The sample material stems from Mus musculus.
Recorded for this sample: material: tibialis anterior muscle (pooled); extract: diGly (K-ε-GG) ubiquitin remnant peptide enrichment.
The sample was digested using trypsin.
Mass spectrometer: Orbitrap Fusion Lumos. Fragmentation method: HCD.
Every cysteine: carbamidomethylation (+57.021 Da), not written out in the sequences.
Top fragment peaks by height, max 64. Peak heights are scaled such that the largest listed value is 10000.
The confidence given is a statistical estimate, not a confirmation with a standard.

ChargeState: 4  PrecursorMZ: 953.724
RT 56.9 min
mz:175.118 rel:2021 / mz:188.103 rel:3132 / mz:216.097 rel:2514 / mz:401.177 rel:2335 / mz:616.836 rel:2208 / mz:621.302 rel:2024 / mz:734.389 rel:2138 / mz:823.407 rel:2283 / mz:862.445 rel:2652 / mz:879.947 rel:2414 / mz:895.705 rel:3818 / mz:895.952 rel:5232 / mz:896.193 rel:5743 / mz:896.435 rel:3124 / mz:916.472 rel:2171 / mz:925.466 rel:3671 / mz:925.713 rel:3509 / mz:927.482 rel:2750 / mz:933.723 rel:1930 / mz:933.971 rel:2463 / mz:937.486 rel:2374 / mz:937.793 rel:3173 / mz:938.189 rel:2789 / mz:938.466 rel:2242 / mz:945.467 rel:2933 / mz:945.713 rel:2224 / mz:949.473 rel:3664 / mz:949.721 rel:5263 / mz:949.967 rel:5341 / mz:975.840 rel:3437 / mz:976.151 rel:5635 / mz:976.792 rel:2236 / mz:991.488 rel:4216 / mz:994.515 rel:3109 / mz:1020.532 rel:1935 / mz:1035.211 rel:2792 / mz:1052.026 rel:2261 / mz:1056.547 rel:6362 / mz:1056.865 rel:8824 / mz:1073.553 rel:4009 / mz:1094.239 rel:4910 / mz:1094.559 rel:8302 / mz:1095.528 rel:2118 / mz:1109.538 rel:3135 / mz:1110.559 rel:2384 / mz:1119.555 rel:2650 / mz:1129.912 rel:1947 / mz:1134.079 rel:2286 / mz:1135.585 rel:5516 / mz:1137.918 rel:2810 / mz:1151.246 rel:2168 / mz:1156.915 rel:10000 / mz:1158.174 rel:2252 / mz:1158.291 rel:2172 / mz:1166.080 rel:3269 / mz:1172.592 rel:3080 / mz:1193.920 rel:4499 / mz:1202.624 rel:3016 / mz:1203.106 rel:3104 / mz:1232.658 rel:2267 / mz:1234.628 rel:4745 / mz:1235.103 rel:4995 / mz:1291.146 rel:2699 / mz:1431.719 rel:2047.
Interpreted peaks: 1156.915 y29(3+) | 949.967 precursor-NH3(4+) 2nd isotope | 949.721 precursor-NH3(4+) isotope | 1094.239 y27(3+) | 1234.628 y21(2+) | 991.488 y8 | 949.473 precursor-NH3(4+) | 1166.080 y20(2+) | 1109.538 y19(2+) | 188.103 a2 | 994.515 y17(2+) | 1137.918 y28(3+) | 927.482 y8-CH4SO | 1291.146 y22(2+) | 862.445 y7 | 216.097 b2 | 937.486 y24(3+) | 401.177 b4 | 1134.079 y20-CH4SO(2+) | 823.407 y21(3+) | 1232.658 y10 | 1052.026 y18(2+) | 616.836 y10(2+) | 734.389 y6 | 621.302 y5 | 175.118 y1
Assignment: NTQGMLK(gg)DTQLHLDDALRGQDDLKEQLAM(ox)VER (prob. 0.99)
PTMs: a diglycine remnant of ubiquitin on K7 and oxidation on M29; Intensity explained: 39%; Bond coverage: 17 of 31; Protein: Myosin-4 (Myh4, Q5SX39); Location: 1649-1680; Measured neutral mass: 3810.867 Da; Order not shown by the fragments: N1-T2, L6-D8, T9-Q10, A16-D22, L23-K24, A28-E31